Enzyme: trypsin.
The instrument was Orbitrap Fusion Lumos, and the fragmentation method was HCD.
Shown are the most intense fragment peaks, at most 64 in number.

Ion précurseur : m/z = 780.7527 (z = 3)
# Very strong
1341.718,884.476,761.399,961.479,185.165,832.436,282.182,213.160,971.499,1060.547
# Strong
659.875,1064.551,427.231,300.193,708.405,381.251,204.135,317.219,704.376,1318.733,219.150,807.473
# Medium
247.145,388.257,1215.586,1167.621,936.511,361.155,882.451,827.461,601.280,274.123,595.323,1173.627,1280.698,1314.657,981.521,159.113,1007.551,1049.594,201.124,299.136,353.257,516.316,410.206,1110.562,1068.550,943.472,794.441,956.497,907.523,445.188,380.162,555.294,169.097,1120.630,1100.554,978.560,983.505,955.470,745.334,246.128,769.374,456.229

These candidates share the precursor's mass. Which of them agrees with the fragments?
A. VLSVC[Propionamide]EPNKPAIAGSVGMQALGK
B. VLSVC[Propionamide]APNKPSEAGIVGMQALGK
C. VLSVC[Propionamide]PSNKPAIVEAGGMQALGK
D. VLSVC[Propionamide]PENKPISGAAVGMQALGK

C fits best. Compare the matched b and y ions: 11 for A, 13 for B, 19 for C and 11 for D.

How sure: 0.90
Labelled peaks:
1341.718: y14
884.476: y18²⁺
761.399: y8
961.479: y10
185.165: a2
832.436: y9
282.182: b3-H2O
213.160: b2
971.499: y19²⁺
1060.547: y11
1064.551: y21²⁺
427.231: internal PSNK
300.193: b3
381.251: b4-H2O
204.135: y2
317.219: y3
704.376: y7
388.257: y4
1167.621: b11
361.155: internal SVC[Propionamide]
274.123: internal VC[Propionamide]
595.323: internal PSNKPA
1173.627: y12
1280.698: b12
981.521: b9-H2O
159.113: y3²⁺
201.124: internal LS
299.136: internal PSN
516.316: y5
943.472: y10-H2O
555.294: b5-H2O
169.097: internal PA
246.128: internal VC[Propionamide]-CO